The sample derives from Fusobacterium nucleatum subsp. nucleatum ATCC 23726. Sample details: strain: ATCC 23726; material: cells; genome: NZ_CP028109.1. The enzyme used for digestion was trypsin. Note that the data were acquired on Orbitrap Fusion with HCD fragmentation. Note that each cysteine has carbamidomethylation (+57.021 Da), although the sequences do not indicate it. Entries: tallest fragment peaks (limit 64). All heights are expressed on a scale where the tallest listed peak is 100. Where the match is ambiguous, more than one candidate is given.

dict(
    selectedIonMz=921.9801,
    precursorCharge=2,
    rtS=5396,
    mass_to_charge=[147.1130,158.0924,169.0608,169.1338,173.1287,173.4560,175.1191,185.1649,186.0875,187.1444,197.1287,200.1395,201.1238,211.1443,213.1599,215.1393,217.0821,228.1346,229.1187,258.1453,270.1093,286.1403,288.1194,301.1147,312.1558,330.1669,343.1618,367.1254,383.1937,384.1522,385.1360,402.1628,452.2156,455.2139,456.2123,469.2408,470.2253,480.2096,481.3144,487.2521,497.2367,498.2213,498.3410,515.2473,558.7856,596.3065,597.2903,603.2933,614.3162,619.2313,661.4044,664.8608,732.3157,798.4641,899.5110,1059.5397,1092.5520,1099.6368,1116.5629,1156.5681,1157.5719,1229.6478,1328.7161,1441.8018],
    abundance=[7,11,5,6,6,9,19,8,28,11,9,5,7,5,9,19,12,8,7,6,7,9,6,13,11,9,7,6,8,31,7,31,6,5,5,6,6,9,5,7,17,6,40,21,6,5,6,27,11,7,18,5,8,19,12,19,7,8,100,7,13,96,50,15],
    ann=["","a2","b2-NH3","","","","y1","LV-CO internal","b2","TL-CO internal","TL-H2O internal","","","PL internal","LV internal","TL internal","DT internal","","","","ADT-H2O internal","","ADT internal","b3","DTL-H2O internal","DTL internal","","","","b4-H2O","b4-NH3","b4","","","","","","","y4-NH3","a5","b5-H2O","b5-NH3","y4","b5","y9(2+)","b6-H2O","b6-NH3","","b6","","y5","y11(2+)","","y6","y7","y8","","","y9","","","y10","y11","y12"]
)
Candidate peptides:
1) NADTLVLGCTHYPLIR (almost certain)
Calculated monoisotopic mass: 1841.9458 Da
Matched intensity: 78%
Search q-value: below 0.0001
From protein: Glutamate racemase (murI, Q8REE6)
Position in protein: 178-193
Precursor neutral mass: 1841.946 Da
Residues whose order the peaks leave open: N1-A2, P13-I15